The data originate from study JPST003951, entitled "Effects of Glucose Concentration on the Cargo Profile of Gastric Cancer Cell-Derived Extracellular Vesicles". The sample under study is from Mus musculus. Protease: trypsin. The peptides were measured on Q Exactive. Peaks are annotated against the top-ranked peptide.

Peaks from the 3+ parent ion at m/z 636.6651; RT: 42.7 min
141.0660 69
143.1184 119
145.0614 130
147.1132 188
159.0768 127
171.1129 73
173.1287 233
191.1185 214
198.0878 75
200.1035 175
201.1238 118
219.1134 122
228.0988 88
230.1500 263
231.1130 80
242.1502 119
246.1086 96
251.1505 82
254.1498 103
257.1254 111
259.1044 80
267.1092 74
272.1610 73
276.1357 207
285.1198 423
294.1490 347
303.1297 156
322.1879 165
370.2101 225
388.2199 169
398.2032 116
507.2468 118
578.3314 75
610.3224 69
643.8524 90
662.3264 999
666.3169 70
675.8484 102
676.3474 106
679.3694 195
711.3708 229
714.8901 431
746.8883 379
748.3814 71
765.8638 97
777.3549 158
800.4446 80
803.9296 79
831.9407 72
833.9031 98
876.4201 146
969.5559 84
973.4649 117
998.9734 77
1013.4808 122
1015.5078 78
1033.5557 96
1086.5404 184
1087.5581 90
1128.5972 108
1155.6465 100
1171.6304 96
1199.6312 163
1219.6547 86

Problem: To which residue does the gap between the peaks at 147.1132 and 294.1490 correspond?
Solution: They sit 147.0358 apart, and that matches methionine (M) with oxidation (residue mass 147.0354).

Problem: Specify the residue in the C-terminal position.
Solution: That is lysine (K).

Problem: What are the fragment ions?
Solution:
147.1132	y1+
294.1490	y2+
1033.5557	y8+
1219.6547	y10+
675.8484	y11++
711.3708	y12++
746.8883	y13++
831.9407	y15++
145.0614	b2+
246.1086	b3+
303.1297	b4+
230.1500	y2-CH4SO+
276.1357	y2-H2O+
969.5559	y8-CH4SO+
643.8524	y11-CH4SO++
679.3694	y12-CH4SO++
714.8901	y13-CH4SO++
228.0988	b3-H2O+
285.1198	b4-H2O+
398.2032	b5-H2O+
242.1502	GIA internal
254.1498	TGI-H2O internal
272.1610	TGI internal
676.3474	y11++ 13C

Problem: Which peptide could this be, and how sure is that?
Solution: SGTGIAAMSVMRPELIM(ox)K
Reliability: 98%